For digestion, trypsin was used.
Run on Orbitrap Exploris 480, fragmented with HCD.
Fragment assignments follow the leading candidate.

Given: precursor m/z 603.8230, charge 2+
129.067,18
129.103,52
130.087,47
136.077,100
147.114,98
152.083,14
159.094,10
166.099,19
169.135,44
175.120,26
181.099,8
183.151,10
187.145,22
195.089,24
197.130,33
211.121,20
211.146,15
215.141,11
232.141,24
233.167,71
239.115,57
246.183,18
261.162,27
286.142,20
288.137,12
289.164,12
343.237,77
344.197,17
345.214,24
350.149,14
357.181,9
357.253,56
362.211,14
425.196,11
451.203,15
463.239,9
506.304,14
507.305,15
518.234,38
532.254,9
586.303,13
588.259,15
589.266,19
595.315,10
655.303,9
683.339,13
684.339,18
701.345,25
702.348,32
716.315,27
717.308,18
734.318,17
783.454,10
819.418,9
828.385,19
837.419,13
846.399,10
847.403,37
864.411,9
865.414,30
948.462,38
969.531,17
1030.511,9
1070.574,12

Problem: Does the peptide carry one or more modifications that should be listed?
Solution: None to report.

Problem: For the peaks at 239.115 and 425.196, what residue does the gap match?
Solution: The gap equals 186.081 and corresponds to tryptophan (W), which has a residue mass of 186.079.

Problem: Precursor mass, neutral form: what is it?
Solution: That works out to 1205.631 Da: (m/z − 1.00728) × 2.

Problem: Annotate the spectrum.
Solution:
147.114: y1 +K
246.183: y2 +V
343.237: y3 +P
506.304: y4 +Y
239.115: b2 +HT
425.196: b3 +W
588.259: b4 +Y
701.345: b5 +L
864.411: b6 +Y
129.103: y1-H2O
130.087: y1-NH3
683.339: b5-H2O
846.399: b6-H2O
211.121: a2
595.315: parent-NH3²⁺
451.203: int TWY
463.239: int WYL
136.077: Imm-Y
159.094: Imm-W

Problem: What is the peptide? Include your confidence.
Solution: HTWYLYPVK
Confidence: high, 99%

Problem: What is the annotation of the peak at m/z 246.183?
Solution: It is y2 at m/z 246.183: the last 2 residues (VK), charge 1+.

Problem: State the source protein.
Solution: 30K protein 13 (692790, Q2PQU4), residues 374 to 382; number of other genes with the same peptide: 3.